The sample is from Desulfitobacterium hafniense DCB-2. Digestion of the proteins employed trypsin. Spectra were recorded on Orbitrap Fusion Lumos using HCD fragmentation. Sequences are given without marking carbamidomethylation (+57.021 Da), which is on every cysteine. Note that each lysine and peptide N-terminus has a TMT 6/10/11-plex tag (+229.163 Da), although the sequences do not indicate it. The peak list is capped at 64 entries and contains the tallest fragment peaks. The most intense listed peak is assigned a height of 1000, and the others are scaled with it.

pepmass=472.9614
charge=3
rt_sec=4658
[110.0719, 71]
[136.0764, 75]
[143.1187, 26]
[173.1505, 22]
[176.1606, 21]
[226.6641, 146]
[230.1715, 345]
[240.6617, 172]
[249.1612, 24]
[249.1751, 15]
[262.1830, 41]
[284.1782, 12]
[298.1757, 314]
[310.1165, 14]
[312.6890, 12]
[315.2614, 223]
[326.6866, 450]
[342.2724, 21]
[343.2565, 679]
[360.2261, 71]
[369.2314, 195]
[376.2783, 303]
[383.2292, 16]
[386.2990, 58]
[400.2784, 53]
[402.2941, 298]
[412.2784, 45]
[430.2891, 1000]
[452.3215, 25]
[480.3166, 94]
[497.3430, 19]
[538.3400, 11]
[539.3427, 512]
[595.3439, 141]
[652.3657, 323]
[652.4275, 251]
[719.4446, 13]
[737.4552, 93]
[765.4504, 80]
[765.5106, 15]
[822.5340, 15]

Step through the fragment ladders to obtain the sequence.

A neutral mass of 1415.862 Da follows from the precursor at m/z 472.9614 with charge 3+.

The y ions, taken from the C-terminus, build up from water plus a proton (19.018):
y1 376.2783: +357.2605 = K(+229.16)
y2 539.3427: +163.0644 = Y
y3 652.4275: +113.0848 = L/I
y4 765.5106: +113.0831 = L/I
y5 822.5340: +57.0234 = G
Gap between the last y ion and the whole peptide (MH+): 594.34 = residues left unassigned

With a proton (1.007) as the starting point, the b ladder from the N-terminus reads:
b1 343.2565: +342.2492 = L/I with the terminal +229.16
b2 480.3166: +137.0601 = H
b3 595.3439: +115.0273 = perhaps D
b4 652.3657: +57.0218 = G
b5 765.4504: +113.0847 = L/I
Step from the final b ion to the whole peptide (MH+ - H2O): 633.41 = residues left unassigned

Combined: LH[115.0273 Da]GLLYK. These steps give only the mass of each gap. L is written for L/I.

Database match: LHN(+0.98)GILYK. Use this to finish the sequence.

The gap of 115.0273 is N(+0.98), calculated 115.027.
Total: 1415.854 Da calculated, 1415.862 Da from the precursor.

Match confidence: very strong, 99%
Fragment matches: 110.07 imm H; 136.08 imm Y; 230.17 tag ion; 240.66 b2++; 298.18 b3++; 310.12 int HN(+0.98)G; 315.26 a1; 326.69 b4++; 343.26 b1; 376.28 y1; 383.23 b5++; 452.32 a2; 480.32 b2; 539.34 y2; 595.34 b3; 652.37 b4; 652.43 y3; 737.46 a5; 765.45 b5; 765.51 y4; 822.53 y5